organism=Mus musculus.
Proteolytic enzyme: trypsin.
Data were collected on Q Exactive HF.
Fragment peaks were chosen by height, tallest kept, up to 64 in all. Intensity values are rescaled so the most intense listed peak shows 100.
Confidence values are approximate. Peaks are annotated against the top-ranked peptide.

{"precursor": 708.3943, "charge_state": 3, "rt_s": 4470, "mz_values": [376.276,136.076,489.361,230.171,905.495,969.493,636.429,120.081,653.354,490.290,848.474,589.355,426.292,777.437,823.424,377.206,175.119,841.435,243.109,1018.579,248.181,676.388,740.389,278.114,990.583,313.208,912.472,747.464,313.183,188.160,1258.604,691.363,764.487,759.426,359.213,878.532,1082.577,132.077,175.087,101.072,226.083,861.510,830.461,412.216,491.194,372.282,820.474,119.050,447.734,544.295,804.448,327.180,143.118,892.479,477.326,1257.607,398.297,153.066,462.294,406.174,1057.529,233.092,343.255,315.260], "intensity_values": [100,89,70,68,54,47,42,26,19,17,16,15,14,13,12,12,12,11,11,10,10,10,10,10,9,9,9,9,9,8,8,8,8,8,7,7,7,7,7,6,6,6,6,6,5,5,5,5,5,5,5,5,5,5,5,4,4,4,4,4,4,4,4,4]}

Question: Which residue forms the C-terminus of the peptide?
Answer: Lysine, i.e. K.

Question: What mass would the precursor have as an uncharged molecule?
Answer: 2122.161 Da, calculated as (m/z − 1.00728) × 3.

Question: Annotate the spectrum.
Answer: 101.072 -> Imm-Q | 120.081 -> Imm-F | 136.076 -> Imm-Y | 230.171 -> cleaved tag | 243.109 -> int. NQ | 278.114 -> int. YN | 376.276 -> y1 | 377.206 -> b1 | 406.174 -> int. YNQ | 426.292 -> b2-CH4SO | 462.294 -> a2 | 489.361 -> y2 | 490.290 -> b2 | 589.355 -> b3-CH4SO | 636.429 -> y3 | 653.354 -> b3 | 676.388 -> b4-CH4SO | 740.389 -> b4 | 747.464 -> y4-NH3 | 764.487 -> y4 | 777.437 -> b5-CH4SO | 823.424 -> b5-H2O | 841.435 -> b5 | 848.474 -> b6-CH4SO | 861.510 -> y5-NH3 | 878.532 -> y5 | 905.495 -> b7-CH4SO | 912.472 -> b6 | 969.493 -> b7 | 1018.579 -> b8-CH4SO | 1082.577 -> b8

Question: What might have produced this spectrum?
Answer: (tmt)-M(ox)IYSTAGLYNQFIK(tmt)
Estimated confidence: firm, 99%
Other contenders: none

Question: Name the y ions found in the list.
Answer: y1, y2, y3, y4 and y5.

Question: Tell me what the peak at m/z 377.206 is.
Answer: m/z 377.206 represents b1, namely the first residue (M), charge 1+.

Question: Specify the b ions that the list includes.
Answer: b1, b2, b3, b4, b5, b6, b7 and b8.

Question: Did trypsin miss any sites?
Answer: None present.